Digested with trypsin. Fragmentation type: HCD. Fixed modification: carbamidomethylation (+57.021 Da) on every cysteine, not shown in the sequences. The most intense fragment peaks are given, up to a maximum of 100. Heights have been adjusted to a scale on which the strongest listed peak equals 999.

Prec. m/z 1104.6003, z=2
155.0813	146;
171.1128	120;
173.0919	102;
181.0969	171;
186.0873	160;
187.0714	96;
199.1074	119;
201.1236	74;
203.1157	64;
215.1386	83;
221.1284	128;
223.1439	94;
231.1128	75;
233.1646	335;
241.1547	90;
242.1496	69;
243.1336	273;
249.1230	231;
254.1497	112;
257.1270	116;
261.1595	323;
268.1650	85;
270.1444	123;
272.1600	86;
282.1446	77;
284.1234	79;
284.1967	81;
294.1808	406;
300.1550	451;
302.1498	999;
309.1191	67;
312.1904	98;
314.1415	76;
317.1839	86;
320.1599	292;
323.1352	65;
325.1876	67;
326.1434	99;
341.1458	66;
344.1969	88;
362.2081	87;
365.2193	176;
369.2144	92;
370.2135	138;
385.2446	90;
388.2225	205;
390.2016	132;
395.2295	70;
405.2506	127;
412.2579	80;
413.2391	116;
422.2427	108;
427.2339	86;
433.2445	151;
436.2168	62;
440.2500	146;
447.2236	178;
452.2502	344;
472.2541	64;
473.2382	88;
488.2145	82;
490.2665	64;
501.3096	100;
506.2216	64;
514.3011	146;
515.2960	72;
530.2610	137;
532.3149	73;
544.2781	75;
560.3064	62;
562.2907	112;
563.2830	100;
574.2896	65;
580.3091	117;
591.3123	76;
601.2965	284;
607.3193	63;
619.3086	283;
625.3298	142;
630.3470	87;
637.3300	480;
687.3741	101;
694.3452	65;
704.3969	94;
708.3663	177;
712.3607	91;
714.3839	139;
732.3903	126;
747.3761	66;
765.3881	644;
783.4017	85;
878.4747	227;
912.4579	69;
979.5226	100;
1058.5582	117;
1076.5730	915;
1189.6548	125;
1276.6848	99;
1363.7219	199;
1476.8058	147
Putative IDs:
1) ATFLEGIISSLPTLGAGQSAFK (confidence 99%)
Molecular formula: C101H162N24O31
Calculated monoisotopic mass: 2207.1838 Da
Mass error: +1.0 ppm
Matched intensity: 75%
Bond coverage: 19 of 21
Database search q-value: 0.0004
Precursor neutral mass: 2207.186 Da
Labelled peaks:
m/z 155.0813: b2-H2O
m/z 171.1128: int(GI)
m/z 173.0919: b2
m/z 181.0969: int(PT-H2O)
m/z 186.0873: int(GQ)
m/z 187.0714: int(EG)
m/z 199.1074: int(PT)
m/z 201.1236: int(IS)
m/z 215.1386: int(TL)
m/z 221.1284: int(TF-CO)
m/z 231.1128: int(TF-H2O)
m/z 233.1646: int(FL-CO)
m/z 242.1496: int(LGA)
m/z 243.1336: int(LE)
m/z 249.1230: int(TF)
m/z 254.1497: int(TLG-H2O)
m/z 261.1595: int(FL)
m/z 272.1600: int(TLG)
m/z 282.1446: int(LEG-H2O)
m/z 284.1967: int(GII)
m/z 294.1808: y2
m/z 300.1550: int(LEG)
m/z 302.1498: b3-H2O
m/z 312.1904: int(LPT)
m/z 320.1599: b3
m/z 344.1969: int(TFL-H2O)
m/z 362.2081: int(TFL)
m/z 365.2193: y3
m/z 369.2144: int(PTLG)
m/z 390.2016: int(FLE)
m/z 405.2506: a4
m/z 413.2391: int(LEGI)
m/z 433.2445: b4
m/z 440.2500: int(PTLGA)
m/z 447.2236: int(FLEG)
m/z 452.2502: y4
m/z 544.2781: b5-H2O
m/z 562.2907: b5
m/z 563.2830: y5-NH3
m/z 580.3091: y5
m/z 591.3123: a6
m/z 601.2965: b6-H2O
m/z 619.3086: b6
m/z 637.3300: y6
m/z 704.3969: a7
m/z 708.3663: y7
m/z 714.3839: b7-H2O
m/z 732.3903: b7
m/z 747.3761: y8-H2O
m/z 765.3881: y8
m/z 878.4747: y9
m/z 979.5226: y10
m/z 1058.5582: y11-H2O
m/z 1076.5730: y11
m/z 1189.6548: y12
m/z 1276.6848: y13
m/z 1363.7219: y14
m/z 1476.8058: y15